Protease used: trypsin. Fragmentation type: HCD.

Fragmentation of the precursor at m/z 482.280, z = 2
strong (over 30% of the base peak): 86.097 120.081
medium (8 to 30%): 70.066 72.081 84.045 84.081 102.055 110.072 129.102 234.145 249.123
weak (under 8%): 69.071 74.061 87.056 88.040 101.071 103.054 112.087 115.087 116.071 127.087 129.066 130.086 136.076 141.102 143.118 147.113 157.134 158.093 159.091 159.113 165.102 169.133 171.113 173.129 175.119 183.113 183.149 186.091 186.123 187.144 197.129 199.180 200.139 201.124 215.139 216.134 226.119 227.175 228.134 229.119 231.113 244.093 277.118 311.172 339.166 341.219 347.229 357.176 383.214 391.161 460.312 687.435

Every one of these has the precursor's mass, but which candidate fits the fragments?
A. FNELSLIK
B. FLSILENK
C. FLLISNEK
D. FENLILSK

Pick D, FENLILSK.

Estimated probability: 0.99
Explained peaks:
84.045	Imm-E-H2O
84.081	Imm-K-NH3
86.097	Imm-L/I
87.056	Imm-N
102.055	Imm-E
120.081	Imm-F
129.102	y1-H2O
130.086	y1-NH3
147.113	y1
173.129	LS-CO internal
183.113	LS-H2O internal
199.180	LI-CO internal
200.139	NL-CO internal
201.124	LS internal
216.134	y2-H2O
227.175	LI internal
228.134	NL internal
234.145	y2
244.093	EN internal
249.123	a2
277.118	b2
339.166	ENL-H2O internal
341.219	NLI internal
347.229	y3
357.176	ENL internal
391.161	b3
460.312	y4
687.435	y6